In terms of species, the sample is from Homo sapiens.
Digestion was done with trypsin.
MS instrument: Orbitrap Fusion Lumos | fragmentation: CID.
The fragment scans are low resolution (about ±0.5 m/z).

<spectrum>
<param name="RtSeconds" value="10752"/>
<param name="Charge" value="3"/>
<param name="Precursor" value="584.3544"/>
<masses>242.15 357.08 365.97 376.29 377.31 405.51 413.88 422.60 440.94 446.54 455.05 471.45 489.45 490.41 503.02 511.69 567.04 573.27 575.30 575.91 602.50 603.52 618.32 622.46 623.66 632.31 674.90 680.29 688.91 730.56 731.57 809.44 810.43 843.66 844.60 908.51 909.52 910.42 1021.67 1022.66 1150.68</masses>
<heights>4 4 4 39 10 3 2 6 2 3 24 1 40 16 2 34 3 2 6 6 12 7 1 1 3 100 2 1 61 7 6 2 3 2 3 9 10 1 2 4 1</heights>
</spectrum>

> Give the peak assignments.
376.29 -> y(1) | 489.45 -> y(2) | 602.50 -> y(3) | 730.56 -> y(4) | 365.97 -> y(4)(2+) | 843.66 -> y(5) | 422.60 -> y(5)(2+) | 809.44 -> b(5) | 405.51 -> b(5)(2+) | 908.51 -> b(6) | 455.05 -> b(6)(2+) | 1021.67 -> b(7) | 511.69 -> b(7)(2+) | 575.30 -> b(8)(2+) | 632.31 -> b(9)(2+) | 377.31 -> y(1) isotope | 490.41 -> y(2) isotope

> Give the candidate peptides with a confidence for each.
{"(tmt)-STYNNVLQLIK(tmt)": "almost certain, 99%"}